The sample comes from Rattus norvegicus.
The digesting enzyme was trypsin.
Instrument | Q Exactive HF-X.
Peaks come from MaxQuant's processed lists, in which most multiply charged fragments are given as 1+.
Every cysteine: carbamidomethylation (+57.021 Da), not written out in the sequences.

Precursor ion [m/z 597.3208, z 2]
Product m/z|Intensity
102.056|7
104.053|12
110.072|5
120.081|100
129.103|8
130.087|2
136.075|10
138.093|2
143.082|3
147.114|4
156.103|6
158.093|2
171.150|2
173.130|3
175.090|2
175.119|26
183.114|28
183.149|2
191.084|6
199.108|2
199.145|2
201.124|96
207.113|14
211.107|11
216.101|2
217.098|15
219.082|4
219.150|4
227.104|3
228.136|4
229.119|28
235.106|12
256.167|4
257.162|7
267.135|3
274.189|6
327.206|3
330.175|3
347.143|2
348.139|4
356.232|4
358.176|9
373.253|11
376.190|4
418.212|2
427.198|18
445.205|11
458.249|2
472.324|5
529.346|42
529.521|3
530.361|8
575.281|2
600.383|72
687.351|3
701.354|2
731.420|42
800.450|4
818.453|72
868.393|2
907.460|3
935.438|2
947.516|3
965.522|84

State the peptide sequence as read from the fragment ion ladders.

The precursor at m/z 597.3208 with charge 2+ has a neutral mass of 1192.627 Da.

y ladder as read from the C-terminus, with water plus a proton (19.018) as the base:
y1 175.119: +156.101 = R
y2 274.189: +99.070 = V
y3 373.253: +99.064 = V
y4 472.324: +99.071 = V
y5 529.346: +57.022 = G
y6 600.383: +71.037 = A
y7 731.420: +131.037 = M
y8 818.453: +87.033 = S
y9 965.522: +147.069 = F
Final y -> MH+: 228.11 = possibly D + L/I, or E + V, or M + P

For the b series, read from the N-terminus and start from a proton (1.007):
b2 229.119: +228.112 = possibly D + L/I, or E + V, or M + P
b3 376.190: +147.071 = F

Together the steps give [gap 228.112]FSMAGVVVR, with each open stretch written as its mass.

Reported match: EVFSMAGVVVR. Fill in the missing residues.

The gap of 228.112 is EV, calculated 228.111.
Whole peptide: calculated 1192.627 Da, measured 1192.627.

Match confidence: 0.99
Peak annotations: 120.081: imm F, 201.124: a2, 965.522: y9, 818.453: y8, 600.383: y6, 529.346: y5, 731.420: y7, 229.119: b2, 175.119: y1, 217.098: internal FS-H2O, 207.113: internal FS-CO, 235.106: internal FS, 104.053: imm M, 211.107: b2-H2O, 445.205: b4-H2O, 373.253: y3, 358.176: b3-H2O, 102.056: a1, 257.162: y2-NH3, 191.084: internal SM-CO, 274.189: y2, 472.324: y4, 356.232: y3-NH3, 219.082: internal SM, 228.136: internal AGV, 800.450: y8-H2O, 376.190: b3, 256.167: internal GVV, 947.516: y9-H2O, 199.145: internal VV, 171.150: internal VV-CO, 158.093: y1-NH3